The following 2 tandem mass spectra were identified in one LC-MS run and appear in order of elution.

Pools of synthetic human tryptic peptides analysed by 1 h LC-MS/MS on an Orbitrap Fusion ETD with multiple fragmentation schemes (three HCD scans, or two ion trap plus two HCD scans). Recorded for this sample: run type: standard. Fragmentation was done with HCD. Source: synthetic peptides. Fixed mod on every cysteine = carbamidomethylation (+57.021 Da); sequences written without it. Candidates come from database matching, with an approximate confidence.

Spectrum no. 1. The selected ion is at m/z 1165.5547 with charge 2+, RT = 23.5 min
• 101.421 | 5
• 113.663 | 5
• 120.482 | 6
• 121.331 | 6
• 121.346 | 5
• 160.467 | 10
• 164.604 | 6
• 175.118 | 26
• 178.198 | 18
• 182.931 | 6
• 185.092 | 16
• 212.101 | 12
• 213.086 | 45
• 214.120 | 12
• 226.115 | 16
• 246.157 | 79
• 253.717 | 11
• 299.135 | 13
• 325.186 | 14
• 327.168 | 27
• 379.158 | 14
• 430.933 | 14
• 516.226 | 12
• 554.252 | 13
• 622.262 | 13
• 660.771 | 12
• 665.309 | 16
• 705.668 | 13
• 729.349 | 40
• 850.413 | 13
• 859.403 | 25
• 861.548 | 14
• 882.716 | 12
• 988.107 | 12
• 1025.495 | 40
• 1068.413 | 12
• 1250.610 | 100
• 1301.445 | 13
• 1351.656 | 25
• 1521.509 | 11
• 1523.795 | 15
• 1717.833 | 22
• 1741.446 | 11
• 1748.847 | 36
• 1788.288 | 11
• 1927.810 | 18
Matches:
  GGAPDPSPGATATPGAPAQPSSPDAR - 90%
Ions assigned: 175.118 -> y1; 246.157 -> y2; 327.168 -> int PGAT; 729.349 -> y7; 1025.495 -> y10; 1250.610 -> y13; 1351.656 -> y14; 1748.847 -> y19

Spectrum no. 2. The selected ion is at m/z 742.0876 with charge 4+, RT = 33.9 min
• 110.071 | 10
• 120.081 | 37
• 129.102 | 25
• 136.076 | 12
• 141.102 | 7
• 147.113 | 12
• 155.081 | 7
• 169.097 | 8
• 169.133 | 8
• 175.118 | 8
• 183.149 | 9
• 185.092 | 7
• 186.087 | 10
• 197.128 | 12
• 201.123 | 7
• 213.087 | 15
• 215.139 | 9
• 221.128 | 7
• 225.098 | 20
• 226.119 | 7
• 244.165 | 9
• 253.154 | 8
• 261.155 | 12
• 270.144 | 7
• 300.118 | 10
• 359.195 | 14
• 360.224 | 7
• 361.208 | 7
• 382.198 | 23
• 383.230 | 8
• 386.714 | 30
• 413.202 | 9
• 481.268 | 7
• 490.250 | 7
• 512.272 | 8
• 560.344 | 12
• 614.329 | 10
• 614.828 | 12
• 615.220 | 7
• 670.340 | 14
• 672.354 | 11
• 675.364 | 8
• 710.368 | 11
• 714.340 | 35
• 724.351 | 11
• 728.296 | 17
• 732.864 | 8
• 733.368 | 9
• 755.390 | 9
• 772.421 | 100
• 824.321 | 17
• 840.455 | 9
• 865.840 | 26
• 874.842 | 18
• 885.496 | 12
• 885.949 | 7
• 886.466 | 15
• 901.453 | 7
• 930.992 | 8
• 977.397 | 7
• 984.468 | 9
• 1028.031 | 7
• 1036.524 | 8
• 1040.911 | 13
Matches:
  SHTCEIKDDSQCGETFGQIPDSIVNK - 90%
Ions assigned: 110.071 -> H immonium; 120.081 -> F immonium; 129.102 -> y1-H2O; 147.113 -> y1; 185.092 -> int PD-CO; 186.087 -> int GQ; 201.123 -> int SI; 213.087 -> int PD; 225.098 -> b2; 261.155 -> y2; 300.118 -> int PDS; 360.224 -> y3; 386.714 -> y7 2+; 413.202 -> int IPDS; 512.272 -> int PDSIV; 560.344 -> y5; 615.220 -> b5; 675.364 -> y6; 728.296 -> b6; 755.390 -> y7-NH3; 772.421 -> y7; 824.321 -> b14 2+; 865.840 -> b15-H2O 2+; 874.842 -> b15 2+; 885.496 -> y8; 1040.911 -> b18 2+